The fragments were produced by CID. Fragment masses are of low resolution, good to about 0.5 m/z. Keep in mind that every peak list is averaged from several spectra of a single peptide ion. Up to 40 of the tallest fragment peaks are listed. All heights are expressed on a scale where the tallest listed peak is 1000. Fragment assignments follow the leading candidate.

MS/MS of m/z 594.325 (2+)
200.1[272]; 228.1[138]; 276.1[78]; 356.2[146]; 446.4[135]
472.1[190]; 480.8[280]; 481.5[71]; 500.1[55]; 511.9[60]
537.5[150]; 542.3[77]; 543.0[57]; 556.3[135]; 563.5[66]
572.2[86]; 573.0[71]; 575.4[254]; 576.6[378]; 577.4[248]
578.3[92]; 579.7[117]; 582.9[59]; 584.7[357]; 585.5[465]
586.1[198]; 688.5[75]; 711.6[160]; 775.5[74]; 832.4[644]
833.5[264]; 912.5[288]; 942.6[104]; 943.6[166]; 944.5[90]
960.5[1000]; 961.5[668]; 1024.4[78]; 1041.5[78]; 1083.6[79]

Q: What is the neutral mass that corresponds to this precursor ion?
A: The m/z less the proton mass (1.00728), all multiplied by 2, is 1186.635 Da.

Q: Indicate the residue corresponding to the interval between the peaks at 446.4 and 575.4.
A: The interval measures 129.0 and matches glutamate (E), residue mass 129.0.

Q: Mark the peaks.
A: 446.4 y3; 575.4 y4; 688.5 y5; 775.5 y6; 832.4 y7; 960.5 y8; 480.8 y8^2; 537.5 y9^2; 228.1 b2; 356.2 b3; 500.1 b5; 1041.5 b9; 942.6 y8-H2O; 1024.4 b9-NH3; 200.1 a2; 585.5 parent-H2O^2; 586.1 parent-NH3^2; 833.5 y7 M+1; 961.5 y8 M+1

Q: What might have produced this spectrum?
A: NIQGSLEWLK (confident)

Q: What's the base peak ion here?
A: The ion y8 accounts for m/z 960.5: the last 8 residues (QGSLEWLK), charge 1+.

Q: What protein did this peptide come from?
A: Chloride channel protein ClC-Kb (Clcnkb, P51802), residues 31 to 40.

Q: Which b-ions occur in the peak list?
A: b2, b3, b5 and b9.

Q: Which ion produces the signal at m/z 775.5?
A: The peak at m/z 775.5 is the ion y6, which here means the last 6 residues (SLEWLK), charge 1+.